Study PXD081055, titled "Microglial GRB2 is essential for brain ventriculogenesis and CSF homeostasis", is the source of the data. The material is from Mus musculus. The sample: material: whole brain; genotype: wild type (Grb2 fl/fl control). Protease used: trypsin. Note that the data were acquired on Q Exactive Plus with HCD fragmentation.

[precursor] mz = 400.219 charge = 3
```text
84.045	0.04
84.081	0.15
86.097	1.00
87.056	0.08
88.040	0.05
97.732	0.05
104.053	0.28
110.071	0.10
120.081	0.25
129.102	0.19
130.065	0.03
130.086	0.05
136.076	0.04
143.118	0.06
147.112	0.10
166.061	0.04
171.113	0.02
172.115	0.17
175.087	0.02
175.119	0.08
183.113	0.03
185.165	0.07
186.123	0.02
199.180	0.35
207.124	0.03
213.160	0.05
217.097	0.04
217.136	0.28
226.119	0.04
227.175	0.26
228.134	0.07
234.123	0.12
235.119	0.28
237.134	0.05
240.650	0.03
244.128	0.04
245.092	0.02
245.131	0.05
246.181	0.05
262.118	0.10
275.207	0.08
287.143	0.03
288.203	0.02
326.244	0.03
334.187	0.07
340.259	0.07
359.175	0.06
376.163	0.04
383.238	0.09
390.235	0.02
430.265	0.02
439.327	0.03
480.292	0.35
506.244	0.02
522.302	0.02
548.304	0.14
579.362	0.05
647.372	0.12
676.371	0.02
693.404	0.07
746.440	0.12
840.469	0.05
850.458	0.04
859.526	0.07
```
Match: MLNFNVPHVK
Reliability: firm
Elemental formula: C55H87N15O13S | Calculated monoisotopic mass: 1197.6328 Da | Backbone bonds with an ion: 8 of 9 | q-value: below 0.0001 | From protein: Sec1 family domain-containing protein 1 (Scfd1, Q8BRF7) | Residues: 23-32 | Organism: Mus musculus | Order taken from the database: M1-L2
Peak annotations: 147.112 is y1, 246.181 is y2, 383.238 is y3, 480.292 is y4, 240.650 is y4 2+, 579.362 is y5, 693.404 is y6, 840.469 is y7, 245.131 is b2, 359.175 is b3, 506.244 is b4, 129.102 is y1-H2O, 130.086 is y1-NH3, 676.371 is y6-NH3, 217.136 is a2, 207.124 is internal-PH-CO, 228.134 is internal-LN, 234.123 is internal-NF-CO, 235.119 is internal-PH, 237.134 is internal-HV, 262.118 is internal-NF, 334.187 is internal-VPH, 376.163 is internal-NFN, 84.081 is imm. K-NH3, 86.097 is imm. L/I, 87.056 is imm. N, 104.053 is imm. M, 110.071 is imm. H, 120.081 is imm. F
Further peaks fit a co-eluting peptide: ILILVVSADKK (3+, m/z 400.26): 227.175 is b2, 275.207 is y2, 340.259 is b3, 390.235 is y3, 548.304 is y5, 647.372 is y6, 746.440 is y7, 859.526 is y8